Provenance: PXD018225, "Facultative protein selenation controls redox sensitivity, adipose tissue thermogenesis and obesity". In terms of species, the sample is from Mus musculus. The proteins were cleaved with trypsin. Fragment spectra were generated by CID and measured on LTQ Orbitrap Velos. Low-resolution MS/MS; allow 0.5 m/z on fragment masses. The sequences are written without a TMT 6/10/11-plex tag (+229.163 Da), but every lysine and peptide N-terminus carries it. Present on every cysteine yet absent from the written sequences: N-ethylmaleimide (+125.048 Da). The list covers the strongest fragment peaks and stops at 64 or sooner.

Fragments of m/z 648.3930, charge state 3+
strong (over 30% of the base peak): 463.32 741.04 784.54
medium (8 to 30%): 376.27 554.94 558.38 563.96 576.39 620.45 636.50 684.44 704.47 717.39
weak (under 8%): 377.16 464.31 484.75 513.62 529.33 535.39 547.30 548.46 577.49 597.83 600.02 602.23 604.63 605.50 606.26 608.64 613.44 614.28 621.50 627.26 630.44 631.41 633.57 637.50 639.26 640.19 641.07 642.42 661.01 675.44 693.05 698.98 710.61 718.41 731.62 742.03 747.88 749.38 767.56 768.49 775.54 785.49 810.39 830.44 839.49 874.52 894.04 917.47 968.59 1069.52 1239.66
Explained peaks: 376.27 (y1+ +K), 463.32 (y2+ +S), 576.39 (y3+ +L), 704.47 (y4+ +Q), 874.52 (y6+ +GL), 558.38 (b3+ +TVQ), 768.49 (b5+ +PL), 839.49 (b6+ +A), 968.59 (b7+ +E), 484.75 (b7++), 1069.52 (b8+ +T), 535.39 (b8++), 563.96 (b9++ +G), 1239.66 (b10+ +L), 620.45 (b10++), 741.04 (b12++ +QL), 784.54 (b13++ +S), 554.94 (b9-H2O++), 684.44 (b11++ or y11-H2O++), 377.16 (y1+ iso1), 464.31 (y2+ iso1), 577.49 (y3+ iso1)
Best match: TVQPLAETGLQLSK (99%)
Calculated monoisotopic mass: 1942.1505 Da | Precursor mass error: +3.4 ppm | Share of listed intensity explained: 67% | Cleavages seen: 10 of 13 | Protein: Acyl-CoA dehydrogenase family member 11 (Acad11, Q80XL6) | Location: 342-355 | Taxon: Mus musculus | Cleavage: one end was not made by the enzyme